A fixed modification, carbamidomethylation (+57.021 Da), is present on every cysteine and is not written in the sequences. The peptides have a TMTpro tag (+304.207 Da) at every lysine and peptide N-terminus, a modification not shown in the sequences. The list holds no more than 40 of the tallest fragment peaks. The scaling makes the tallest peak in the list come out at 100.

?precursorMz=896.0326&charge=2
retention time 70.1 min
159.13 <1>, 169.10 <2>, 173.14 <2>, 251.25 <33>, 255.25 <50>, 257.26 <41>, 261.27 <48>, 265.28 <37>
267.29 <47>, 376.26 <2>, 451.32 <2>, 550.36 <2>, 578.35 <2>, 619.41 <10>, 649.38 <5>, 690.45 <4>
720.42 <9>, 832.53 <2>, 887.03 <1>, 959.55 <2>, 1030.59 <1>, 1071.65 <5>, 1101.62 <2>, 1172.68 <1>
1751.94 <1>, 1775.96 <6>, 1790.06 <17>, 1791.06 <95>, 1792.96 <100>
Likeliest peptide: ATTAAPAAAAAPAK
Posterior probability: 90%
Molecular formula: C67[13C]14H137N17[15N]4O23
Error: -2.3 ppm
Explained intensity: 27%
Cleavages seen: 8 of 13
Fragment assignments:
- 1791.06: precursor
- 619.41: y_3
- 720.42: b_5
- 1071.65: y_9
- 649.38: b_4
- 690.45: y_4
- 832.53: y_6
- 1101.62: b_10
- 550.36: a_3
- 959.55: b_8
- 451.32: y_1
- 578.35: b_3
- 1030.59: b_9
- 887.03: precursor-H2O^2
- 1172.68: b_11

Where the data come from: Sample: Cricetulus griseus. Conditions of this sample: run type: fraction series; strain: CHO-K1 GS; material: cells; extract: tryptic peptides, high pH reversed-phase fraction; fraction: fraction 3. The peptides come from proteins digested with trypsin. Spectra were acquired on timsTOF Pro.